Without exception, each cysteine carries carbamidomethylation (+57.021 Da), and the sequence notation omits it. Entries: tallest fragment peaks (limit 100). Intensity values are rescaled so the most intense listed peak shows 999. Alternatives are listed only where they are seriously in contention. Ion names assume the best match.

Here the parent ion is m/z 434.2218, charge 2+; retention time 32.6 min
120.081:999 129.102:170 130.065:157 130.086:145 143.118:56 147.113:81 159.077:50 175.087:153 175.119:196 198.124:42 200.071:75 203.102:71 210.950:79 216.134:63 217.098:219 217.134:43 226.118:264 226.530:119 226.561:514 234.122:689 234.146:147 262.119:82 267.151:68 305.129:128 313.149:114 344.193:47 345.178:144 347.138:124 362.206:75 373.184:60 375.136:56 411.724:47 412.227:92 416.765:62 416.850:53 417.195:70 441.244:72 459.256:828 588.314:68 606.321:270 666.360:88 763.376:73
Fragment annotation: y1 +K (147.11), y2 +S (234.15), y3 +Q (362.21), y4 +P (459.26), y5 +F (606.32), b2 +NF (262.12), y1-H2O (129.10), y1-NH3 (130.09), y2-H2O (216.13), y3-H2O (344.19), y3-NH3 (345.18), y4-H2O (441.24), y5-H2O (588.31), a2 (234.12), PQ-CO internal (198.12), PQ internal (226.12), PQS internal (313.15), immonium F (120.08)
Candidates:
- NFFPQSK (firm, 99%)
PTMs: none
Monoisotopic mass: 866.4287 Da
Precursor error: +0.5 ppm
Intensity explained: 62%
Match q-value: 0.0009
From protein: NADP-dependent oxidoreductase domain-containing protein (FOMPIDRAFT_1022863, S8FMI1)
Precursor neutral mass: 866.429 Da
Residues the ladder does not order: N1-F2

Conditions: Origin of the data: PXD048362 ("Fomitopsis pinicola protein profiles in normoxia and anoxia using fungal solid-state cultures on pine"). The sample derives from Fomitopsis pinicola. The peptides come from proteins digested with trypsin. The mass spectrometer was Orbitrap Exploris 480.